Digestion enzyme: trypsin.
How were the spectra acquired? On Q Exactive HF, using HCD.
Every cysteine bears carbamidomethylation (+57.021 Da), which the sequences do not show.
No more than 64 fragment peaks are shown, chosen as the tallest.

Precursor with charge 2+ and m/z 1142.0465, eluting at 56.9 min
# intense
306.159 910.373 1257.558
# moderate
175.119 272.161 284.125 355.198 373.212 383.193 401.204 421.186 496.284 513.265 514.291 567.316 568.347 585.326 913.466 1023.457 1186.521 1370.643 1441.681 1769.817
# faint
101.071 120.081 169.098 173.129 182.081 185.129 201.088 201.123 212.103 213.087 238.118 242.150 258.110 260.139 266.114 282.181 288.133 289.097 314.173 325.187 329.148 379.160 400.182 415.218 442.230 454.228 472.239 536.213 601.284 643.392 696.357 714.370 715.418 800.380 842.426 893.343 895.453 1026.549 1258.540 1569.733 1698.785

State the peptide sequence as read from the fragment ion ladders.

The precursor, m/z 1142.0465 with charge state 2+, has neutral mass 2282.078 Da.

y ladder (C-terminus first), start = water + proton (19.018):
y1 175.119: +156.101 = R
y2 306.159: +131.040 = M
y3 421.186: +115.027 = D
y4 536.213: +115.027 = D
y? 910.373: +374.160 = a gap, left open
y? 1023.457: +113.084 = L/I
y? 1186.521: +163.064 = Y
y? 1257.558: +71.037 = A
y? 1370.643: +113.085 = L/I
y? 1441.681: +71.038 = A
y? 1569.733: +128.052 = Q
y? 1698.785: +129.052 = E
y? 1769.817: +71.032 = A
From the last y ion to the intact peptide (MH+): 513.27 = a gap, left open

b-ion ladder, read starting at the N-terminus, from a single proton (1.007):
b? 401.204: +400.197 = a gap, left open
b? 514.291: +113.087 = L/I
b? 585.326: +71.035 = A
b? 714.370: +129.044 = E
b? 842.426: +128.056 = Q
b? 913.466: +71.040 = A
b? 1026.549: +113.083 = L/I

What the steps support is (400.197 Da)LAEQALAYL(374.160 Da)DDMR; they leave the rest open. Leu and Ile weigh the same, so both are written L.

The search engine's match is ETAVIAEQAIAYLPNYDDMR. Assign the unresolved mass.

400.197: ETAV, 400.196 by calculation
374.160: PNY, 374.159 by calculation
Its calculated mass is 2282.089 Da, and the precursor gives 2282.078.

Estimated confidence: 99%
Annotated peaks: 101.07 = imm(Q) | 175.12 = y1 | 185.13 = int IA | 201.09 = int AE | 212.10 = int PN | 213.09 = b2-H2O | 258.11 = int EQ | 272.16 = int TAV | 284.13 = b3-H2O | 306.16 = y2 | 314.17 = int IAE | 325.19 = int LPN | 329.15 = int AEQ | 383.19 = b4-H2O | 400.18 = int AEQA | 401.20 = b4 | 421.19 = y3 | 442.23 = int IAEQ | 514.29 = b5 | 536.21 = y4 | 567.32 = b6-H2O | 585.33 = b6 | 696.36 = b7-H2O | 714.37 = b7 | 842.43 = b8 | 893.34 = y7-NH3 | 895.45 = b9-H2O | 910.37 = y7 | 913.47 = b9 | 1023.46 = y8 | 1026.55 = b10 | 1186.52 = y9 | 1257.56 = y10 | 1370.64 = y11 | 1441.68 = y12 | 1569.73 = y13 | 1698.79 = y14 | 1769.82 = y15